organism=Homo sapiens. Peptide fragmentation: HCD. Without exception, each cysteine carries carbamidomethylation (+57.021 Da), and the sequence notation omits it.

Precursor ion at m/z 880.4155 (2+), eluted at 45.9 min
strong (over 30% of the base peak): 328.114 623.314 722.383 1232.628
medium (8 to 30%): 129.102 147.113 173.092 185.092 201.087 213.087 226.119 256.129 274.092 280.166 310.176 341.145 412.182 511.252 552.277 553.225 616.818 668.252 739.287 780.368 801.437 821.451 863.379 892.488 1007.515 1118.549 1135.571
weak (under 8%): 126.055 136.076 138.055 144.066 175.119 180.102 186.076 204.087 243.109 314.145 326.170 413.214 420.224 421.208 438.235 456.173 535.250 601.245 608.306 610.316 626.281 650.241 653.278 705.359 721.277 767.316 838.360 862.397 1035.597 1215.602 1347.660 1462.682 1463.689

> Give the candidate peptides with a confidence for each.
AEPDDPQDAVVANQYK, 0.99

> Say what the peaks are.
129.102 = y1-H2O, 136.076 = imm. Y, 147.113 = y1, 173.092 = a2, 185.092 = internal PD-CO, 201.087 = b2, 213.087 = internal PD, 226.119 = internal PQ, 243.109 = internal NQ, 310.176 = y2, 314.145 = internal ANQ, 328.114 = internal PDD, 341.145 = internal DPQ, 412.182 = internal PQDA, 413.214 = internal VANQ, 420.224 = y3-H2O, 421.208 = y3-NH3, 438.235 = y3, 456.173 = internal DDPQ, 511.252 = internal PQDAV, 535.250 = y4-NH3, 552.277 = y4, 553.225 = internal PDDPQ, 608.306 = y11-NH3^2, 610.316 = internal PQDAVV, 616.818 = y11^2, 623.314 = y5, 668.252 = internal PDDPQD, 705.359 = y6-NH3, 722.383 = y6, 780.368 = y14^2, 821.451 = y7, 892.488 = y8, 1007.515 = y9, 1118.549 = y10-NH3, 1135.571 = y10, 1215.602 = y11-NH3, 1232.628 = y11, 1347.660 = y12, 1462.682 = y13, 1463.689 = y13+i

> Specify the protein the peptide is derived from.
Ubiquitin-conjugating enzyme E2 K (UBE2K, P61086), residues 120 to 135.